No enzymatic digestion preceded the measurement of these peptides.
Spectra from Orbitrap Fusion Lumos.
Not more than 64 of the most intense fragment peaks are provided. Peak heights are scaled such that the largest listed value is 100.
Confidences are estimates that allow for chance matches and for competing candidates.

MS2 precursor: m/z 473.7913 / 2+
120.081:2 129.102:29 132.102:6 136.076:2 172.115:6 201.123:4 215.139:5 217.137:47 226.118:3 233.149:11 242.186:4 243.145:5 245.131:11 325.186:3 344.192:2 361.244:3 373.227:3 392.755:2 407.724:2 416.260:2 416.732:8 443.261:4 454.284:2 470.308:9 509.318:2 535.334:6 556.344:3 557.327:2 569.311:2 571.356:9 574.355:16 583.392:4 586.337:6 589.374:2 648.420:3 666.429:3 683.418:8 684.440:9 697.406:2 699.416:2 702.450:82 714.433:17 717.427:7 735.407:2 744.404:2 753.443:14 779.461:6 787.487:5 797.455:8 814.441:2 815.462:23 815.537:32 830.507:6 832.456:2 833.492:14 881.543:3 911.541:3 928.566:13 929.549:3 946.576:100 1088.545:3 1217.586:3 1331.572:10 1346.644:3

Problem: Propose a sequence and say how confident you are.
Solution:
1. MLKVNKTL | very high

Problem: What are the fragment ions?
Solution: 132.102 (y1), 215.139 (y2-18), 217.137 (a2), 233.149 (y2), 242.186 (internal LK), 243.145 (internal NK), 245.131 (b2), 344.192 (internal NKT), 361.244 (y3), 373.227 (b3), 443.261 (internal VNKT), 454.284 (b4-18), 470.308 (internal KVNK), 556.344 (y5-18), 557.327 (y5-17), 569.311 (b5-17), 574.355 (y5), 586.337 (b5), 684.440 (y6-18), 697.406 (b6-17), 702.450 (y6), 714.433 (b6), 815.537 (y7), 946.576 (parent)

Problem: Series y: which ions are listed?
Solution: y1, y2, y3, y5, y6 and y7.

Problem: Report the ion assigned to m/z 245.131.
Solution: Ion: b2. m/z: 245.131. Corresponds to the first 2 residues (ML), charge 1+.

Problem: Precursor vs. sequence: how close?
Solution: The theoretical m/z is 473.7913, which gives an error of -0.1 ppm.